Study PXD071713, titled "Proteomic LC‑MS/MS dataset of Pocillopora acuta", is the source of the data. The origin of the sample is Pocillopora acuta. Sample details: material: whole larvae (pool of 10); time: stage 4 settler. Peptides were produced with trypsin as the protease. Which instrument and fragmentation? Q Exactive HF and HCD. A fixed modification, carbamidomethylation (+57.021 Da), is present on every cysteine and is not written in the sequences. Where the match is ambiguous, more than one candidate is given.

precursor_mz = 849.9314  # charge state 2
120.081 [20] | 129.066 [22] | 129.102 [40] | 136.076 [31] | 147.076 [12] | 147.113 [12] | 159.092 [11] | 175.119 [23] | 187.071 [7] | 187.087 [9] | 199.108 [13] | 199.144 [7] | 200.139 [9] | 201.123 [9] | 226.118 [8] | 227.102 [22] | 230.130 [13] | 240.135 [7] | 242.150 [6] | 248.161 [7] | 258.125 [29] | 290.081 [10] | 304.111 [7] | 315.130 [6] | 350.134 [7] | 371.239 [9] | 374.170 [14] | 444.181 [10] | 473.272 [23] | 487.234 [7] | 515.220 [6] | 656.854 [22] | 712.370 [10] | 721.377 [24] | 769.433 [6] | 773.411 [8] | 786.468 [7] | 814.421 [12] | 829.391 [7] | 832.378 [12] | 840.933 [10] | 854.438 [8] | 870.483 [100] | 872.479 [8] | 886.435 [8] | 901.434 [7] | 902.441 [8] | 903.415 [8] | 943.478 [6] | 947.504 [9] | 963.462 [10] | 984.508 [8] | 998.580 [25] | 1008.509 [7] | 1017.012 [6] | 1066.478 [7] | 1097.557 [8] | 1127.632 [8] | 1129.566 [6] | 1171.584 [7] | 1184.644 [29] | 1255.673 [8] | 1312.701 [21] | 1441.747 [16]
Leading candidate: AWEGAGEKPGLEIWR
ID confidence: 99%
Monoisotopic mass: 1697.8526 Da
Explained intensity: 48%
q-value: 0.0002
Precursor neutral mass: 1697.848 Da
Order taken from the database: P9-W14
Matched peaks: internal GA (129.07); immonium W (159.09); y1 (175.12); internal EG (187.07); a2 (230.13); b2 (258.13); internal EGAG (315.13); a5 (487.23); b5 (515.22); y12^2 (656.85); y13-18^2 (712.37); y13^2 (721.38); y14^2 (814.42); b8 (829.39); precursor-18^2 (840.93); y7 (870.48); y8 (998.58); y9 (1127.63); y10 (1184.64); y11 (1255.67); y12 (1312.70); y13 (1441.75)